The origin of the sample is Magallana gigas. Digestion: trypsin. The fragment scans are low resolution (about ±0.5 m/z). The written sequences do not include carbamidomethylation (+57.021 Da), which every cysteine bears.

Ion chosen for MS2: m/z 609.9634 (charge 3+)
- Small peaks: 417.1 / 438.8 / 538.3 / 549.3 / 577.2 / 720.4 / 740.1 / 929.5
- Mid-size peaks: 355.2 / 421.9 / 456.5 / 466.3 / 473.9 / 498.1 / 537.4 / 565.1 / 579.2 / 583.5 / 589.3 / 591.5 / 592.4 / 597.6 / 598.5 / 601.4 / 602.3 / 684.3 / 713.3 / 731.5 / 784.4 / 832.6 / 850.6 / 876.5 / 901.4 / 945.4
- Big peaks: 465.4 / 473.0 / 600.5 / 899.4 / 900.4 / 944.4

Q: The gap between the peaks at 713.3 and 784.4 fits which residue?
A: gap=71.1; residue=alanine (A); residue mass=71.0

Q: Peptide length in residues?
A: 15 residues long.

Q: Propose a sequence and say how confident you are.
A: FRDFFADPTENANRK
Match confidence: secure

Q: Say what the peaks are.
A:
y6: 731.5
y8 +PT: 929.5
y8++: 465.4
b5: 713.3
b6 +A: 784.4
b7 +D: 899.4
y8-H2O++: 456.5
b7 isotope: 900.4

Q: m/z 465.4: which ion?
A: The ion observed at m/z 465.4 is y8++. It represents the last 8 residues (PTENANRK), charge 2+.

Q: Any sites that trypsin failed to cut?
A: 2: after R2 and R14.

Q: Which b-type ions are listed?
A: b5, b6 and b7.